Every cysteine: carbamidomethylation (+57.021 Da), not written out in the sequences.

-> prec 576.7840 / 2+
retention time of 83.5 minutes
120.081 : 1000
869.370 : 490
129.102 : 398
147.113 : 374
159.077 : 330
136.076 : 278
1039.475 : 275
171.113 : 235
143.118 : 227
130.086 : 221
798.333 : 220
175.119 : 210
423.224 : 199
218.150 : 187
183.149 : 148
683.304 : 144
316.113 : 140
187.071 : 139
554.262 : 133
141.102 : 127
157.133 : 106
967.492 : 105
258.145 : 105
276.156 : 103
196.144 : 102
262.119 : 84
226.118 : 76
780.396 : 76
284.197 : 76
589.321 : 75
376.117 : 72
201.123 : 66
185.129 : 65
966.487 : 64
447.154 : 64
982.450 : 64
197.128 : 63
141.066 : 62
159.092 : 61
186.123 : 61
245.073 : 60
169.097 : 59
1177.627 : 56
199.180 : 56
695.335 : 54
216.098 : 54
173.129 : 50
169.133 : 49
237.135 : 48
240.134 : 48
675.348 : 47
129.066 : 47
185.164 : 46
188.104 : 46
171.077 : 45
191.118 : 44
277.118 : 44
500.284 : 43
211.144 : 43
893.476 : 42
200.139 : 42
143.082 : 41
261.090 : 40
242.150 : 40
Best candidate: LGIADEMFEK
Confidence: confident
Not ruled out: none
Mods: none; Monoisotopic mass: 1151.5533 Da; Precursor mass error: +0.2 ppm; Intensity explained: 65%; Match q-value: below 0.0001; Species: Cupriavidus metallidurans; Neutral mass: 1151.553 Da; Stretches of unproven order: none
Annotation:
- immonium F, 120.081
- y1-H2O+, 129.102
- y1-NH3+, 130.086
- a2+, 143.118
- y1+, 147.113
- int. IA-CO, 157.133
- int. AD-CO, 159.077
- b2+, 171.113
- int. IA, 185.129
- int. AD, 187.071
- int. GIA, 242.150
- y2-H2O+, 258.145
- int. EM, 261.090
- y2+, 276.156
- int. FE, 277.118
- b3+, 284.197
- int. ADE, 316.113
- int. DEM, 376.117
- y3+, 423.224
- int. ADEM, 447.154
- y4+, 554.262
- y5+, 683.304
- y6+, 798.333
- y7+, 869.370
- y8+, 982.450
- y9+, 1039.475

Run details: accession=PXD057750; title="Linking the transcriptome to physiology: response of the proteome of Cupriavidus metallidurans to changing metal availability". Sample: Cupriavidus metallidurans CH34. The sample: medium: Tris-buffered mineral salt medium with sodium gluconate. Digestion protease: trypsin. Mass spectrometer Orbitrap Exploris 480, fragmentation HCD.